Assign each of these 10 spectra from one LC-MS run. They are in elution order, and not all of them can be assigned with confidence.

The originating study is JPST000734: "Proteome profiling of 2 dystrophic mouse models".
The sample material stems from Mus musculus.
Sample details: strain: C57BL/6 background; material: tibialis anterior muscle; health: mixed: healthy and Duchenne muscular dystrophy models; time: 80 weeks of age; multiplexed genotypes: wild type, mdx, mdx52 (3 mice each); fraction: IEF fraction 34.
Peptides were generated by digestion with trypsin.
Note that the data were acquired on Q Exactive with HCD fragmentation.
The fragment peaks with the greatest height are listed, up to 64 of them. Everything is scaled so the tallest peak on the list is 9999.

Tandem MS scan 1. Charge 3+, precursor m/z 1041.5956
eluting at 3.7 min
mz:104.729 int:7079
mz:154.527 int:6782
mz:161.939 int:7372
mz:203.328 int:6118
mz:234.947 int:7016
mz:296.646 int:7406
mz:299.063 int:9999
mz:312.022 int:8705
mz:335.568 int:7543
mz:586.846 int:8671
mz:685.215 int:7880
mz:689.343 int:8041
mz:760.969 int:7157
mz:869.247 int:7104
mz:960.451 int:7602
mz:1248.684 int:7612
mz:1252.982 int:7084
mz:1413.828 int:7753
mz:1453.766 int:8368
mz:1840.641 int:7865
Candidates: unidentified
Observed mass: 3121.765 Da

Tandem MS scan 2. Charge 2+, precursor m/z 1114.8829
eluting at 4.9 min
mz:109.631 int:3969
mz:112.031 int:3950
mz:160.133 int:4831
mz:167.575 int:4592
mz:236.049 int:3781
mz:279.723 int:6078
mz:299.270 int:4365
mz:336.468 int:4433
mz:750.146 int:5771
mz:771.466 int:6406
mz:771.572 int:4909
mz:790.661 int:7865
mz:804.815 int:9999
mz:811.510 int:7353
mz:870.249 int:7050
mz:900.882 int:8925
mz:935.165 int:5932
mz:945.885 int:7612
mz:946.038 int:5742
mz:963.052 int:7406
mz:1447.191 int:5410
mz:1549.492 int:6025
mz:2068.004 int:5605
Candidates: no reliable match
Observed mass: 2227.751 Da

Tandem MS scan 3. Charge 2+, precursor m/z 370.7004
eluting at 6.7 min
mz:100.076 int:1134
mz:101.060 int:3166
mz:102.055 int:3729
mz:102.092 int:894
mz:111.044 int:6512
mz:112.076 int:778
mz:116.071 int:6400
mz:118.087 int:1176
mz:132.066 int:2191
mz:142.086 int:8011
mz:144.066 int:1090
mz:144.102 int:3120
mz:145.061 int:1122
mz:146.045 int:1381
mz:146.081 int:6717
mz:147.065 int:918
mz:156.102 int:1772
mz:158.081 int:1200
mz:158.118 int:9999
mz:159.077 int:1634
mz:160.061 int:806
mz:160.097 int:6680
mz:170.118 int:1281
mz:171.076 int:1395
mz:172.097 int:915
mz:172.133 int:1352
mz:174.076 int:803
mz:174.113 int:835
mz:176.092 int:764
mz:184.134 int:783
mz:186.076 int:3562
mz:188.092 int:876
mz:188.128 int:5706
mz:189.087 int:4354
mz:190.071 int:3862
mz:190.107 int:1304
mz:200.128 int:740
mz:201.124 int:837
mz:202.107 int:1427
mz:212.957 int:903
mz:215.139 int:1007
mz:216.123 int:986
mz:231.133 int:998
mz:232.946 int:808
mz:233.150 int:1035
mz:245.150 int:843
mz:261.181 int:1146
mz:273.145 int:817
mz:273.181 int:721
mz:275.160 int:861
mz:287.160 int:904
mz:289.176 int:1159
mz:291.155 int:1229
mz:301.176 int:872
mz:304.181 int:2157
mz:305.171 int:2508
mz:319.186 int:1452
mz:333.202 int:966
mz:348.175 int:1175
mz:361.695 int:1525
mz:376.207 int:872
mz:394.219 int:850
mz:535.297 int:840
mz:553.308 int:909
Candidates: unidentified
Observed mass: 739.386 Da

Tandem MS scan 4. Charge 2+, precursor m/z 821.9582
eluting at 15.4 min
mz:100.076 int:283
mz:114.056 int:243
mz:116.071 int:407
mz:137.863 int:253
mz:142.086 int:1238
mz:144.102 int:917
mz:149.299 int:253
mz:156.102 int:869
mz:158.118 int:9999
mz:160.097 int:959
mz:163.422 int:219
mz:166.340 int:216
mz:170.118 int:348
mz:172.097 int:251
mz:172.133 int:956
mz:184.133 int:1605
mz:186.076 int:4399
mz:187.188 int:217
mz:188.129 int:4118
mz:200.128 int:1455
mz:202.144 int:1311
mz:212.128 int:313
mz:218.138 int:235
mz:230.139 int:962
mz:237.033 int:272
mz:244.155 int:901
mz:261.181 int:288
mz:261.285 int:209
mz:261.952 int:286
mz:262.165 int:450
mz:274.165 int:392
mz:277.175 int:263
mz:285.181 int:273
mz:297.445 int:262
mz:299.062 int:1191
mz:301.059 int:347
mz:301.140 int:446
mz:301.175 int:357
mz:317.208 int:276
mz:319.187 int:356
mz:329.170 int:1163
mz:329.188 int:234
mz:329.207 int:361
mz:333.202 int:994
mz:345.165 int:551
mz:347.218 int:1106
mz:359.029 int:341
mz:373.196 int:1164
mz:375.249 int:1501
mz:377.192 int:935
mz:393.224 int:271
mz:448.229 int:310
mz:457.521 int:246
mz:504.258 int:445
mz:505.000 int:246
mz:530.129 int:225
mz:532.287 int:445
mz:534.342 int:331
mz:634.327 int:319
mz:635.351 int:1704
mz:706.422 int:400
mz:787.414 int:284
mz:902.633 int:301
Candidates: unidentified
Observed mass: 1641.902 Da

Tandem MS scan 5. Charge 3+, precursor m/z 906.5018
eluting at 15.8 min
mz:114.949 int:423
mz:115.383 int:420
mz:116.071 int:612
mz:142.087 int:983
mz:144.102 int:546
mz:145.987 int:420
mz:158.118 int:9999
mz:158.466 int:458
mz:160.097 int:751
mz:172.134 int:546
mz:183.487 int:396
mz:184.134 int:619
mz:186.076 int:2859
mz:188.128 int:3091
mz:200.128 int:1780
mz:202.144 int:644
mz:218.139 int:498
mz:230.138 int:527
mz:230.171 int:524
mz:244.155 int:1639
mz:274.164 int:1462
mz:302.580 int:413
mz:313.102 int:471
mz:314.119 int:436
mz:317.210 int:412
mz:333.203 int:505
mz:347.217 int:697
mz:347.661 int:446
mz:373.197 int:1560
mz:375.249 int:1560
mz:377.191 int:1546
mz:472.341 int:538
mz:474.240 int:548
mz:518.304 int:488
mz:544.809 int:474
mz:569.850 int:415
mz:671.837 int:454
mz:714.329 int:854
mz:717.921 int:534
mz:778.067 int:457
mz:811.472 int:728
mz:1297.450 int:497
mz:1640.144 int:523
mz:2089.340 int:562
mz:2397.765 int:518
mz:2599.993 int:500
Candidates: no peptide assigned
Observed mass: 2716.484 Da

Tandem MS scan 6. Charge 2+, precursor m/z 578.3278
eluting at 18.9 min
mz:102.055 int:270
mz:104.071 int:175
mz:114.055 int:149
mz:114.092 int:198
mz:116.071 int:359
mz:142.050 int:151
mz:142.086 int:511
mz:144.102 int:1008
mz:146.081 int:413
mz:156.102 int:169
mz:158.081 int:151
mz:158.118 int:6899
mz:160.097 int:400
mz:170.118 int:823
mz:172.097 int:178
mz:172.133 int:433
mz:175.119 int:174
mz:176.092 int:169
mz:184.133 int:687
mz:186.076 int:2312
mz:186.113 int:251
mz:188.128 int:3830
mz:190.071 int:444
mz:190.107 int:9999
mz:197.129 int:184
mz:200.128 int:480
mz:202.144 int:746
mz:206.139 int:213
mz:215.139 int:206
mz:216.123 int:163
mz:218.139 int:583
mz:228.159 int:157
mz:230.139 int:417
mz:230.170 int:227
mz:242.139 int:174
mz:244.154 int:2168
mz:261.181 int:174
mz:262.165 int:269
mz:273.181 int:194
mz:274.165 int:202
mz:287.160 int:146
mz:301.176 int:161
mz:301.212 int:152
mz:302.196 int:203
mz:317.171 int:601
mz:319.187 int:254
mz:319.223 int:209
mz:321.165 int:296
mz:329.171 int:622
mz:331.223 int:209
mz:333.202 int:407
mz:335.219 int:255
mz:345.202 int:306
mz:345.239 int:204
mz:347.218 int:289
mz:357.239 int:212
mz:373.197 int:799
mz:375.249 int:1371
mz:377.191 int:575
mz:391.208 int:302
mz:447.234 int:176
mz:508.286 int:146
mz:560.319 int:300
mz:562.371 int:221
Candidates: no peptide assigned
Observed mass: 1154.641 Da

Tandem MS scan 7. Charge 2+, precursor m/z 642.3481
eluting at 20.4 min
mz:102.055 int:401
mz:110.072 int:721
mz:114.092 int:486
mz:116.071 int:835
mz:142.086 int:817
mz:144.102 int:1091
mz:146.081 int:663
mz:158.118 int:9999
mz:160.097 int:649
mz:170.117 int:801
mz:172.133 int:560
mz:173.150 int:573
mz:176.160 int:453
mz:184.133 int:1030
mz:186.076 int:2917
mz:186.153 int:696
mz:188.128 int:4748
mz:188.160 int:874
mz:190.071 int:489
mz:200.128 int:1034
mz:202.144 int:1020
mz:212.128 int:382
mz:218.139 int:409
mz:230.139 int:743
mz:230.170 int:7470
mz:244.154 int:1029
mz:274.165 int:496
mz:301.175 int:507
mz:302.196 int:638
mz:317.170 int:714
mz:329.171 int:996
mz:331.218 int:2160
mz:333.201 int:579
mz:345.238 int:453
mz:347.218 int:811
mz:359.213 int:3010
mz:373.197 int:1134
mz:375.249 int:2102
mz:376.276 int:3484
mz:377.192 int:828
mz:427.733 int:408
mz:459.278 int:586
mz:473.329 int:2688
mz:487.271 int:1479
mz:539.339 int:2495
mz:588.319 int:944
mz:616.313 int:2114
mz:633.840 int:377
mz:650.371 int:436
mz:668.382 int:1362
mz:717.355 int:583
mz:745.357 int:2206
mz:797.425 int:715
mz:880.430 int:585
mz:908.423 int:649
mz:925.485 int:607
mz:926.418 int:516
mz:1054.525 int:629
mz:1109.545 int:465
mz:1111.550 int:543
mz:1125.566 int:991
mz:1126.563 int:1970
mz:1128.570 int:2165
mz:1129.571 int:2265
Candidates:
- (+229.16)-SPSDEYK(+229.16) | 0.35
Observed mass: 1282.682 Da
Explained peaks: 102.055 (immonium E), 230.170 (whole tag), 376.276 (y1), 539.339 (y2), 588.319 (a4), 616.313 (b4), 633.840 (prec-NH3(2+)), 650.371 (y3-H2O), 668.382 (y3), 745.357 (b5), 880.430 (a6), 908.423 (b6)

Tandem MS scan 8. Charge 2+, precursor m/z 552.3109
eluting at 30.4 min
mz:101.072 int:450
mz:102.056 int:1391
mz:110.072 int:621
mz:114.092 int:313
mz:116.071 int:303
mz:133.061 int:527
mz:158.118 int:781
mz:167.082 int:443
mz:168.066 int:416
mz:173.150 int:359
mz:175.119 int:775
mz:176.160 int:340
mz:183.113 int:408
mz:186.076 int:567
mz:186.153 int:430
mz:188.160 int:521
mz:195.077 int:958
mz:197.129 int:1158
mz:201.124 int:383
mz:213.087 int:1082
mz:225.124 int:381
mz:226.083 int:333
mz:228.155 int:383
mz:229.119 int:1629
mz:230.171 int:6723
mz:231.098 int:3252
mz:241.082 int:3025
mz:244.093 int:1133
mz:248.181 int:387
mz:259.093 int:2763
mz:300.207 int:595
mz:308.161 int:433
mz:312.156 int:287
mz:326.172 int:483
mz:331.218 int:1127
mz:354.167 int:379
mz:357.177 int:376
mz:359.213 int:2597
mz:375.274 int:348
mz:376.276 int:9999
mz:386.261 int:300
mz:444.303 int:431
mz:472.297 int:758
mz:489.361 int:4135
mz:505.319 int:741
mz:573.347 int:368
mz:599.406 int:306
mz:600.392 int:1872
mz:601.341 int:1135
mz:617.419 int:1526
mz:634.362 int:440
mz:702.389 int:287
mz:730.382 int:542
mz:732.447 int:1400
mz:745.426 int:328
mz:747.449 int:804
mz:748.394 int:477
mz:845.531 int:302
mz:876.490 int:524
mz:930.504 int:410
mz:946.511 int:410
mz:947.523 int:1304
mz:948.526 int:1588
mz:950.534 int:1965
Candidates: unidentified
Observed mass: 1102.607 Da

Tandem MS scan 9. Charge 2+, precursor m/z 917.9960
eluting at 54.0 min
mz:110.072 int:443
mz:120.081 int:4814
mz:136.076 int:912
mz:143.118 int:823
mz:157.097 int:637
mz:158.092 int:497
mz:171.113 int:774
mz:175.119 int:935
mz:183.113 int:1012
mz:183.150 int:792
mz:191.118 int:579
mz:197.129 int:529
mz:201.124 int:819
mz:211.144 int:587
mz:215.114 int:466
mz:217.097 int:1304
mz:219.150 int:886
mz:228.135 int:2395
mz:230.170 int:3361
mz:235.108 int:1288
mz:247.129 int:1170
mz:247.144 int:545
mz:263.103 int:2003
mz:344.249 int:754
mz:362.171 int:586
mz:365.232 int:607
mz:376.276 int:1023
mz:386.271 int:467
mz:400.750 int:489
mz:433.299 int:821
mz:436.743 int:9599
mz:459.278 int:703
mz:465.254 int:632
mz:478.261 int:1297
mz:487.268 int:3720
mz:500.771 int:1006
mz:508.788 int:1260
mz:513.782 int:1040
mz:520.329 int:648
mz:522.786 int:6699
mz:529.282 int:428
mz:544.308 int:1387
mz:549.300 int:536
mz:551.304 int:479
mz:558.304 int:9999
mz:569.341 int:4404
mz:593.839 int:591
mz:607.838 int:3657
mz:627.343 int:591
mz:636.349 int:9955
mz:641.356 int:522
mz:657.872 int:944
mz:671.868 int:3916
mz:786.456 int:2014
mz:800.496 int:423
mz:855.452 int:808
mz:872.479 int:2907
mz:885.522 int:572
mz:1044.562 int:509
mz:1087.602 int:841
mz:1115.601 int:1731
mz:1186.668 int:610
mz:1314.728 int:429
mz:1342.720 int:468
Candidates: none found
Observed mass: 1833.977 Da

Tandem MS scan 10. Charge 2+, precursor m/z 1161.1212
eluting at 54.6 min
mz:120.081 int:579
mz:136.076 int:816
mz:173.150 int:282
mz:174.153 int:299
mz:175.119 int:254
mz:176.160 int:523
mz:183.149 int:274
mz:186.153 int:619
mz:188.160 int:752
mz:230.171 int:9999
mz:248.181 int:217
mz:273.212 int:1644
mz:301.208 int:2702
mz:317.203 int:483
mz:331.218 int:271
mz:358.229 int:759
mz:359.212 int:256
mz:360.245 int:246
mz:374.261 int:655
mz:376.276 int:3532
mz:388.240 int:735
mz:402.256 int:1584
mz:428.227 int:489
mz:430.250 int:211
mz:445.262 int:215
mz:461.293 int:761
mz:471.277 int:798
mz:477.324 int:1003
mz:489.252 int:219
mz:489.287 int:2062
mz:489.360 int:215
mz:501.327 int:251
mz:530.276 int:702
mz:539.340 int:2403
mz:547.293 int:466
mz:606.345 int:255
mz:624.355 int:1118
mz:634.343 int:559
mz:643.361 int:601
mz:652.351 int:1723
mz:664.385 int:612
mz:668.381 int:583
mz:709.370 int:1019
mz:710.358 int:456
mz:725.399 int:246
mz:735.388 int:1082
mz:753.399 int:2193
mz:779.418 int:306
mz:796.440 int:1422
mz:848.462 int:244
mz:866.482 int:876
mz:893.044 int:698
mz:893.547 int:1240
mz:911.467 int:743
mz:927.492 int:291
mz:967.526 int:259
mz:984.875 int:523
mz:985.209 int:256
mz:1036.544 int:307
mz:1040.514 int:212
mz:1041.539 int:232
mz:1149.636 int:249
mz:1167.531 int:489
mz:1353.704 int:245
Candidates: no confident match
Observed mass: 2320.228 Da